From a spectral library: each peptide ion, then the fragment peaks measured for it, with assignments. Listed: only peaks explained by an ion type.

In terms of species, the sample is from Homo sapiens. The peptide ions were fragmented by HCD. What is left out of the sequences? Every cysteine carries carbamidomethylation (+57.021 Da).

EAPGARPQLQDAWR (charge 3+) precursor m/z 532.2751
(155.081, 36) [internal-PG];
(159.092, 12) [imm W];
(173.092, 44) [a2+];
(175.119, 31) [y1+];
(183.076, 15) [b2-H2O+];
(201.088, 11) [b2+];
(432.236, 42) [y3+];
(465.582, 22) [y12+++];
(547.263, 25) [y4+];
(620.831, 9) [y10++];
(649.341, 100) [y11++];
(675.318, 16) [y5+];
(697.868, 57) [y12++];
(1013.516, 15) [y8+]
Certainty: almost certain, 99%

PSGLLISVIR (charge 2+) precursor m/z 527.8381
(157.098, 36) [a2+];
(167.083, 10) [b2-H2O+];
(175.120, 26) [y1+];
(185.094, 25) [b2+];
(224.105, 33) [b3-H2O+];
(242.115, 51) [b3+];
(258.147, 9) [internal-SGL];
(271.178, 9) [y2-NH3+];
(284.199, 4) [internal-GLL];
(288.205, 5) [y2+];
(327.205, 47) [a4+];
(337.189, 4) [b4-H2O+];
(355.200, 32) [b4+];
(387.273, 6) [y3+];
(440.290, 15) [a5+];
(450.273, 6) [b5-H2O+];
(457.281, 6) [y4-NH3+];
(468.286, 11) [b5+];
(474.307, 49) [y4+];
(587.392, 73) [y5+];
(700.477, 88) [y6+];
(813.560, 15) [y7+];
(870.583, 74) [y8+];
(939.612, 6) [y9-H2O+];
(957.617, 100) [y9+]
Certainty: almost certain, 99%

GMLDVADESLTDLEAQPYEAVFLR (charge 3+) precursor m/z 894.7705
(189.069, 7) [b2+];
(200.103, 4) [internal-AQ];
(201.123, 4) [internal-SL];
(215.139, 3) [internal-LT];
(229.118, 5) [internal-LD];
(233.128, 7) [internal-PY-CO];
(243.136, 4) [internal-LE];
(261.122, 5) [internal-PY];
(390.164, 3) [internal-PYE];
(417.182, 7) [b4+];
(435.274, 7) [y3+];
(497.771, 9) [y8++];
(516.247, 7) [b5+];
(534.343, 5) [y4+];
(552.792, 4) [y9-H2O++];
(605.378, 12) [y5+];
(702.320, 3) [b7+];
(734.421, 11) [y6+];
(831.361, 4) [b8+];
(897.482, 11) [y7+];
(994.535, 100) [y8+];
(1104.577, 4) [y9-H2O+];
(1105.570, 7) [y9-NH3+];
(1122.596, 10) [y9+];
(1176.614, 4) [y10-NH3+];
(1193.633, 14) [y10+];
(1229.546, 4) [b12-H2O+];
(1247.550, 8) [b12+];
(1305.650, 4) [y11-NH3+];
(1322.673, 6) [y11+]
Certainty: almost certain, 99%

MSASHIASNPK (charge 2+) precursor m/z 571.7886
(104.054, 38) [imm M];
(110.072, 31) [imm H];
(129.103, 24) [y1-H2O+];
(191.086, 31) [a2+];
(201.070, 20) [b2-H2O+];
(219.081, 21) [b2+];
(225.099, 19) [internal-SH];
(226.156, 25) [y2-H2O+];
(244.166, 100) [y2+];
(272.107, 26) [b3-H2O+];
(296.136, 18) [internal-ASH];
(383.715, 50) [y7++];
(427.231, 43) [y8++];
(445.242, 19) [y4+];
(462.750, 20) [y9++];
(486.214, 23) [a5+];
(496.199, 18) [b5-H2O+];
(506.266, 39) [y10++];
(514.210, 41) [b5+];
(516.279, 94) [y5+];
(627.293, 22) [b6+];
(629.364, 82) [y6+];
(766.423, 45) [y7+];
(853.453, 27) [y8+];
(899.405, 22) [b9+];
(924.494, 21) [y9+];
(979.425, 74) [b10-NH3+];
(1011.525, 31) [y10+]
Certainty: almost certain, 99%